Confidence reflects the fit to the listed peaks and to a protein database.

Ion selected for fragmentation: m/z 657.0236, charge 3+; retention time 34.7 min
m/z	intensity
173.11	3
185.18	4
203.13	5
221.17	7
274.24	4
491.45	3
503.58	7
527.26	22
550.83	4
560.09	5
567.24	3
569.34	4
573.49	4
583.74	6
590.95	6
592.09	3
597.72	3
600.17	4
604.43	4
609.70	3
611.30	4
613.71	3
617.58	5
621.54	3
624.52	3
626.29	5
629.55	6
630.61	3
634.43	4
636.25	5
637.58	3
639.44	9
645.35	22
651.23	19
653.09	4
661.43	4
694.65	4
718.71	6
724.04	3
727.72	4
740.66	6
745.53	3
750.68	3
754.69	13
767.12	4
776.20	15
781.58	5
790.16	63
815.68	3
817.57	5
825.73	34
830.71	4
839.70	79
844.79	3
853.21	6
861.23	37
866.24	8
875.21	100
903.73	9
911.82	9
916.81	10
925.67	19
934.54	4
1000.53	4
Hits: {"THATRVSVQRTQAAAVATT": "confident"}
PTMs: none
Error: -0.6 ppm
Backbone bonds with an ion: 7 of 18
Marked peaks:
- 604.43: y7
- 934.54: y18 2+
- 567.24: b5
- 754.69: b14 2+
- 790.16: b15 2+
- 527.26: b15 3+
- 839.70: b16 2+
- 875.21: b17 2+
- 203.13: y2-H2O
- 866.24: y17 2+ or b17-H2O 2+
- 925.67: b18 2+ or y18-H2O 2+
- 651.23: prec-H2O 3+

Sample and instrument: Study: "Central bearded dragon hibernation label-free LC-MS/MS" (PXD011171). Organism: Pogona vitticeps. Protein cleavage by trypsin. Spectra were acquired on Orbitrap Fusion Lumos. MS2 resolution: low (0.5 m/z tolerance).